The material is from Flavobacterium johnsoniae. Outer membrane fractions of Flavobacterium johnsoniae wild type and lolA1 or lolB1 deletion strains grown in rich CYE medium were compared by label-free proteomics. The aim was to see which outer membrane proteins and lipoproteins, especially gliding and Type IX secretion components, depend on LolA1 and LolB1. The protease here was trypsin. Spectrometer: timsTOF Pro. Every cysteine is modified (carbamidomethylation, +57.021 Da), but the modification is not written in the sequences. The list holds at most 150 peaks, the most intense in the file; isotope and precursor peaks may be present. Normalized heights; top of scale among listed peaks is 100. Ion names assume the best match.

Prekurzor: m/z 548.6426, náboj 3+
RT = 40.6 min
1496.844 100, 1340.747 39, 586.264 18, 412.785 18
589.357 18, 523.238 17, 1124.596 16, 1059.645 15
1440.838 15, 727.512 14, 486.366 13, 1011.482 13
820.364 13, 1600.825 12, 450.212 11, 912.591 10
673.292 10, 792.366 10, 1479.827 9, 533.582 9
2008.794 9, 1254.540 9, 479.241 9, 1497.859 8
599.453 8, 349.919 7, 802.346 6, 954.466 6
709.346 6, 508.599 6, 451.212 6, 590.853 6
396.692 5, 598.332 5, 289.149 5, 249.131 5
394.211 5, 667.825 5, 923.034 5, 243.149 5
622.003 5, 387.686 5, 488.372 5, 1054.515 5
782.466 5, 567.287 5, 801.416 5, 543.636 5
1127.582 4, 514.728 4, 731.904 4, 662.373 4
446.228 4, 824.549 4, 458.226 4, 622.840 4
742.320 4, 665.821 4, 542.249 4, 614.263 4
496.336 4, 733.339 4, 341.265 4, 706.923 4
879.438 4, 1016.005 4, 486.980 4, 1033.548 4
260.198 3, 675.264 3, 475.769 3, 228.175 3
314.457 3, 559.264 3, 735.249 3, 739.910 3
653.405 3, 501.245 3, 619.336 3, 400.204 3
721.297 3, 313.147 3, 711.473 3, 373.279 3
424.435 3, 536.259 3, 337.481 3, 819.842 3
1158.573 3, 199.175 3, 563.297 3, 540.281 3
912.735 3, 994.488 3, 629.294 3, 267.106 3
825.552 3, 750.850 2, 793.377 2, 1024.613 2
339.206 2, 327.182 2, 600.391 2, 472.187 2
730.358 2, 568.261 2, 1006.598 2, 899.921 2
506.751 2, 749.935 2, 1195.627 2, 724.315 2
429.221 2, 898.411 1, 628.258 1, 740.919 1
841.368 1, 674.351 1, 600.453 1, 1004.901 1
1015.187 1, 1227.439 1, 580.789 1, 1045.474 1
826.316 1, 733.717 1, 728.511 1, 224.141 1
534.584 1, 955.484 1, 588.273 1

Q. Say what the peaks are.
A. y2 at 260.198; internal PQL at 339.206; y3 at 373.279; y7^2 at 412.785; b8-H2O^2 at 450.212; y4 at 486.366; b9-NH3^2 at 514.728; b9^2 at 523.238; y10^2 at 589.357; y5 at 599.453; y5+i at 600.453; y11-NH3^2 at 662.373; y6 at 727.512; y6+i at 728.511; b6 at 733.339; y13-H2O^2 at 739.910; a7 at 792.366; b7-H2O at 802.346; b7 at 820.364; y7 at 824.549; y7+i at 825.552; b9 at 1045.474; b10 at 1158.573; y11 at 1340.747; b13-H2O at 1479.827; y13 at 1496.844; y13+i at 1497.859

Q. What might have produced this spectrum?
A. {"FGVYHESPQLILIK": "99%"}

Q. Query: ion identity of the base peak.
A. The peak at m/z 1496.844 is assigned to y13, which represents the last 13 residues (GVYHESPQLILIK), charge 1+.

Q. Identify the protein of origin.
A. Thioredoxin family protein (BKM63_15155, A0A1J7BQQ5), residues 94 to 107 (shared; other genes: 1).

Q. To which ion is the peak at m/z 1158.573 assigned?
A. For m/z 1158.573, the assignment is b10: the first 10 residues (FGVYHESPQL), charge 1+.